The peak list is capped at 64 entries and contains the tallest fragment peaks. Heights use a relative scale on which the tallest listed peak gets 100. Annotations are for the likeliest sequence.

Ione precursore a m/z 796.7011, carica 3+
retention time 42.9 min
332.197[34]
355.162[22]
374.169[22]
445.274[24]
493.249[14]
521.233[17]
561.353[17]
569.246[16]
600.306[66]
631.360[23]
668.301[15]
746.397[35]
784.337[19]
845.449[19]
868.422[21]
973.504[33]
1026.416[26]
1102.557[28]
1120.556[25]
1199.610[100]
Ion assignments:
ion	m/z
y3	332.197
internal PEQ	355.162
b3	374.169
y4	445.274
b4	521.233
y10++	600.306
y5	631.360
b5	668.301
y6	746.397
y7	845.449
y8	973.504
b9	1026.416
y9	1102.557
y10	1199.610
Possible identities: {"PEFFFDDGAYPEQVDWIGQK": "99%"}
Molecular formula: C113H150N24O34
Precursor mass error: +2.9 ppm
Explained intensity: 80%
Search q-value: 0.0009
Residues whose order the peaks leave open: P1-F3, D6-A9, G18-K20

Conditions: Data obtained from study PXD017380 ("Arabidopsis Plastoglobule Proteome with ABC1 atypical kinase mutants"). Sample species: Arabidopsis thaliana. Sample conditions: strain: Col-0; time: 2.5 weeks growth; medium: soil, 16 hour photoperiod. For digestion, trypsin was used. The experiment used Q Exactive as its mass spectrometer.